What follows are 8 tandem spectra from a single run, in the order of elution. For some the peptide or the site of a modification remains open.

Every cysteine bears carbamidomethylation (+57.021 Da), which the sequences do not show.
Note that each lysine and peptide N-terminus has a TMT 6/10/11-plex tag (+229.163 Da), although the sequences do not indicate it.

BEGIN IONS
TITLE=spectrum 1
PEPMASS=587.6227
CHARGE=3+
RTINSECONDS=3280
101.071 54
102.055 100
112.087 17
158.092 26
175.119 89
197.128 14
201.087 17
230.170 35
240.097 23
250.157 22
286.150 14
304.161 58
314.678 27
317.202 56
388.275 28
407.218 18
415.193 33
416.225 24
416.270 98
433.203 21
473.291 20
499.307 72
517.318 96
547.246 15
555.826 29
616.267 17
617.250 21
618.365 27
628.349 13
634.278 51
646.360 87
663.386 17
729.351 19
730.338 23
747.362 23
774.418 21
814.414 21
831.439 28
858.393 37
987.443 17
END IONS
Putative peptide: unknown

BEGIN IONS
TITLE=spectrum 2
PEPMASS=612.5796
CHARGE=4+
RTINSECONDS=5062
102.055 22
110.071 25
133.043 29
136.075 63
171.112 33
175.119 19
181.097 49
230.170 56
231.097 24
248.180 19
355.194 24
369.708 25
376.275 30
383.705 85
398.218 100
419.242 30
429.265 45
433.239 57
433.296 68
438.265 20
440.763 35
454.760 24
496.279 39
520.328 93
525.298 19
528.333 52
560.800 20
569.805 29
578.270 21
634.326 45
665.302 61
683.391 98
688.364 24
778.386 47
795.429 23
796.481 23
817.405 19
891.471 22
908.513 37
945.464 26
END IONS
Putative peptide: AHSVNGITEEANPTIYSGK isolated at M+1
ID confidence: 98%
Fragment annotation: b6 2+ 398.218, y4 683.391, y3 520.328, y2 433.296, imm(Y) 136.075, intact tag 230.170, b10 2+ 634.326, b8-H2O 2+ 496.279, b7 908.513, GI internal 171.112, y1 376.275, b9 2+ 569.805, b5 2+ 369.708, imm(H) 110.071, b7 2+ 454.760, TE internal 231.097, y5 796.481, b6 795.429, imm(E) 102.055, b9-H2O 2+ 560.800, b2 438.265, b3 525.298, b14-NH3 2+ 817.405

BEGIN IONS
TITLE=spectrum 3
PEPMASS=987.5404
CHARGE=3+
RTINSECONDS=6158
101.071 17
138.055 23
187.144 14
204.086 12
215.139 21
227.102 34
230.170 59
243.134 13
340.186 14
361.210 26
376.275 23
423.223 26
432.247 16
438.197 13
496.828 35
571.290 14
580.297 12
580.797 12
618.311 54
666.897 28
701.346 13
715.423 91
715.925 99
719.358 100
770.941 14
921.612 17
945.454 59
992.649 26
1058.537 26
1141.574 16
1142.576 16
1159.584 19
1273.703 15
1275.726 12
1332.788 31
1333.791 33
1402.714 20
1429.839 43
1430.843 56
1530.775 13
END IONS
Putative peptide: MAGETPELTLEQPPQDASTKK isolated at M+2
ID confidence: 98%
Fragment annotation: b5 719.358, y9 2+ isotope 715.925, y9 2+ 715.423, intact tag 230.170, b7 945.454, y9 isotope 1430.843, b4 618.311, y9 1429.839, y5 2+ 496.828, PE internal 227.102, y8 isotope 1333.791, y8 1332.788, y8 2+ 666.897, b1 361.210, y5 992.649, b8 1058.537, y1 376.275, LT internal 215.139, b9 1159.584, imm(Q) 101.071, y4 921.612, b9-H2O isotope 1142.576, b9-H2O 1141.574, b2 432.247, LT-CO internal 187.144, PEL internal 340.186, y10-NH3 2+ 770.941, PPQD internal 438.197, EL internal 243.134, b5-H2O 701.346

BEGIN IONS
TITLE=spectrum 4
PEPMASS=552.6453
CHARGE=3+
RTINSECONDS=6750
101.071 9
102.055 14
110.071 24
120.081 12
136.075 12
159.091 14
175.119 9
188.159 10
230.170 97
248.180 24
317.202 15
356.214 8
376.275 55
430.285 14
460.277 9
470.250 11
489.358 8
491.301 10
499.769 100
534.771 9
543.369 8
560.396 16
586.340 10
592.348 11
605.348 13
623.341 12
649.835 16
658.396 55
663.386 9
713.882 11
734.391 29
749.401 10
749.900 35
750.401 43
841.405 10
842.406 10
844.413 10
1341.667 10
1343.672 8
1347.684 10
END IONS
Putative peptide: SLLDASEEAIK with a sodium ion in place of a proton (+21.982 Da) (unlocalised)
ID confidence: 90%
Fragment annotation: y7 2+ 499.769, intact tag 230.170, y1 376.275, b4 658.396, y3 560.396, b1 317.202, imm(E) 102.055, b2 430.285, y2 489.358, b3 543.369

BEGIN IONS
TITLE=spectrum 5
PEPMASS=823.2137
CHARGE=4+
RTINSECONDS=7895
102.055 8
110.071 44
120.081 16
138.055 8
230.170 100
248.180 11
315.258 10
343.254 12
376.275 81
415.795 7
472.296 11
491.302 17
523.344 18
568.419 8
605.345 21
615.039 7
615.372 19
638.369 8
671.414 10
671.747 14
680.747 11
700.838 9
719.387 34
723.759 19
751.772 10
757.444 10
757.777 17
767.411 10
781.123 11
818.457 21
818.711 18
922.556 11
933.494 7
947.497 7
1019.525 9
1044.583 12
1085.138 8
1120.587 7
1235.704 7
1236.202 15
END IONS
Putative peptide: ILRPGGCLFLKEPVETAEVNNDK isolated at M+3
ID confidence: 90%
Fragment annotation: intact tag 230.170, y1 376.275, y4 719.387, y5 818.457, y3 605.345, b12 3+ isotope 615.372, y2 491.302, imm(F) 120.081, b1 343.254, a1 315.258, imm(E) 102.055, y6 947.497, b12 3+ 615.039

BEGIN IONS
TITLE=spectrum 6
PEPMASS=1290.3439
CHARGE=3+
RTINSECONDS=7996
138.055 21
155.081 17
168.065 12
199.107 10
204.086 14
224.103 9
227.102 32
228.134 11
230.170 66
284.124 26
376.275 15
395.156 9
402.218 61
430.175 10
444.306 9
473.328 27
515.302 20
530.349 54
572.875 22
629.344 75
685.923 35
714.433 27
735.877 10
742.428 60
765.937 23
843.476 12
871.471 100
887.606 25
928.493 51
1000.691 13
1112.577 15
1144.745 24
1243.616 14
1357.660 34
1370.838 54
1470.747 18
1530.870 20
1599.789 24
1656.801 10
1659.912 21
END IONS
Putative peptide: GDINIEGPSMNIEGPELNVECPEGSLKGPK isolated at M+1
ID confidence: 98%
Fragment annotation: b6 871.471, b4 629.344, intact tag 230.170, b2 402.218, b5 742.428, y3 530.349, y9 1370.838, b7 928.493, y9 2+ 685.923, b11 1357.660, PE internal 227.102, y2 473.328, a5 714.433, EGP internal 284.124, y4 887.606, y7 1144.745, b13 1599.789, y10 2+ 765.937, y7 2+ 572.875, y11 1659.912, y10 1530.870, b3 515.302, b12 1470.747, GP internal 155.081, y1 376.275, b9 1112.577, b10 1243.616, y5 1000.691, a6 843.476, IN internal 228.134, b14 1656.801, PSMN internal 430.175, PE-CO internal 199.107, y4 2+ 444.306

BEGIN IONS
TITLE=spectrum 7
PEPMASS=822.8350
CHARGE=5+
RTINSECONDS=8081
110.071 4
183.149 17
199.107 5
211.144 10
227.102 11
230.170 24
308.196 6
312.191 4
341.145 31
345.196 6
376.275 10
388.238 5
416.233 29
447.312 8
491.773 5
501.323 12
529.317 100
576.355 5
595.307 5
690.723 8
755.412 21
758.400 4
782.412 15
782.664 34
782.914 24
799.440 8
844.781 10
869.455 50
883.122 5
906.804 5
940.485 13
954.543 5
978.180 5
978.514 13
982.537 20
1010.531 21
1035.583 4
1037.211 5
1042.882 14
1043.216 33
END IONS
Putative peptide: DAIPENLPPLTADFAEDKDVCKNYQEAK isolated at M+2
ID confidence: 80%
Fragment annotation: b3 529.317, b6 869.455, b22 3+ 1043.216, PEN internal 341.145, b2 416.233, intact tag 230.170, b5 755.412, y20 3+ 1010.531, b7 982.537, IP-CO internal 183.149, y21 3+ 1042.882, y18 3+ 940.485, y19 3+ isotope 978.514, a3 501.323, PE internal 227.102, y15 3+ 844.781, y1 376.275, IP internal 211.144, y2 447.312, y9 2+ 799.440, y11 3+ 690.723, LPP internal 308.196, b1 345.196, PPLTAD internal 595.307, y19 3+ 978.180, y17 3+ 906.804, a2 388.238, y3 576.355, PE-CO internal 199.107, a7 954.543, y16 3+ 883.122, y11 2+ 1035.583, PLT internal 312.191

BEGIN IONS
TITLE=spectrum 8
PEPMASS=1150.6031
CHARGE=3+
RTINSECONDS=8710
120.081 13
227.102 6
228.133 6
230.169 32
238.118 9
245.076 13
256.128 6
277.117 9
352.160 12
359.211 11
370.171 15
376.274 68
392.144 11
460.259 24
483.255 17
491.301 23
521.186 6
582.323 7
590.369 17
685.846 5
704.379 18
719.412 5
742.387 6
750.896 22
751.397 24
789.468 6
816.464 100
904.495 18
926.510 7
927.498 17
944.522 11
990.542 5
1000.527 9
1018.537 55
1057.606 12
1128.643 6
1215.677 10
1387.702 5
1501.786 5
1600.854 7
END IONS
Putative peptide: ETPFLSNPGTNLVFEDEISALQPEVDK isolated at M+2
ID confidence: 98%
Fragment annotation: y5 816.464, y1 376.274, b7 1018.537, intact tag 230.169, b2 460.259, y2 491.301, b6 904.495, b4 704.379, PGTNL internal 483.255, y6-NH3 927.498, y3 590.369, NPGT internal 370.171, imm(F) 120.081, ED internal 245.076, y7 1057.606, FED internal 392.144, y6 944.522, b1 359.211, y9 1215.677, b7-H2O 1000.527, FE internal 277.117, PGT-H2O internal 238.118, y6-H2O 926.510, PGTNLV internal 582.323, y8 1128.643, FEDE internal 521.186, PE internal 227.102, PGT internal 256.128, NL internal 228.133, a7 990.542, y4 719.412, b11 1387.702

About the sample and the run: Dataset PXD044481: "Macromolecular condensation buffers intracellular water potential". The sample is from Mus musculus. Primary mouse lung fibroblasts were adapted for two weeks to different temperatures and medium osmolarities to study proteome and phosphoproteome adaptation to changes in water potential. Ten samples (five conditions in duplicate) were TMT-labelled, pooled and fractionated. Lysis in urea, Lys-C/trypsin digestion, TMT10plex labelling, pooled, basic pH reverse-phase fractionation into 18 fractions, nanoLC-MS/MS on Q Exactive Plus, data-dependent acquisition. Sample details: material: primary lung fibroblasts; tmt channels: control, hypoosmotic, hyperosmotic, low temperature, high temperature (duplicates) mixed in one run. The proteins were cleaved with trypsin. MS2 fragmentation method: HCD.